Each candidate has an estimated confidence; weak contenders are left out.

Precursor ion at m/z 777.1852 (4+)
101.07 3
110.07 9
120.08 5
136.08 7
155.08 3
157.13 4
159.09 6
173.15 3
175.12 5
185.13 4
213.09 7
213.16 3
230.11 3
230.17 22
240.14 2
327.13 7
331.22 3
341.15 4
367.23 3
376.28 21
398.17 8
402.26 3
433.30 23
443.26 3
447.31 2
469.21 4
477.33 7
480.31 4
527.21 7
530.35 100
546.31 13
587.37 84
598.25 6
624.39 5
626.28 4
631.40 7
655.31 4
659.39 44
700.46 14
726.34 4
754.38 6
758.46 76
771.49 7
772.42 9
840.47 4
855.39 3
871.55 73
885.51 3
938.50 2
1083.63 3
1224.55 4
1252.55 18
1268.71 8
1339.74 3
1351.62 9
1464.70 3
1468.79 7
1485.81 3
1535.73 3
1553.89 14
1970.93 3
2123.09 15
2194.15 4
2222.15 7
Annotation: 101.07 Q immonium | 155.08 b(2)-18 | 230.17 tag ion | 327.13 internal-PDN | 341.15 internal-PDQ | 376.28 y(1) | 398.17 internal-PDNA | 433.30 y(2) | 469.21 internal-PDNAA | 527.21 internal-PDQGE | 530.35 y(3) | 587.37 y(4) | 598.25 internal-PDNAAE | 626.28 internal-PDQGEV | 700.46 y(5) | 771.49 y(6) | 2123.09 b(19) | 2194.15 a(20) | 2222.15 b(20)
Putative IDs:
* TASGIVIPDNAAEK(tmt)PDQGEVLAIGPGK(tmt) | 90%
PTMs: a TMT 6/10/11-plex tag on K14 and a TMT 6/10/11-plex tag on K27
Chemical formula: C131[13C]8H231N33[15N]2O44
Calculated mass: 3104.7123 Da
Mass error: -0.2 ppm
Share of listed intensity explained: 46%
Backbone bonds with an ion: 8 of 26
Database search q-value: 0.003
Protein match: Co-chaperonin GroES (groES, Q0KDR8)
Protein positions: 21-47
Organism: Cupriavidus necator
Order not fixed by the main ion series: T1-E19

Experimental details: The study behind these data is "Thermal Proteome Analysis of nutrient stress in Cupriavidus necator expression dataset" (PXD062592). Sample from Cupriavidus necator H16. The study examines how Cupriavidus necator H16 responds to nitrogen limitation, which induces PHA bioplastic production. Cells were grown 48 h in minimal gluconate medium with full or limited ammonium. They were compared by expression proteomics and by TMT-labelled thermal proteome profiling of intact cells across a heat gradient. Sample details: strain: H16; material: cells. The digesting enzyme was trypsin. Acquired on Q Exactive. Fragment m/z values are singly charged equivalents where a charge could be assigned, and as recorded otherwise.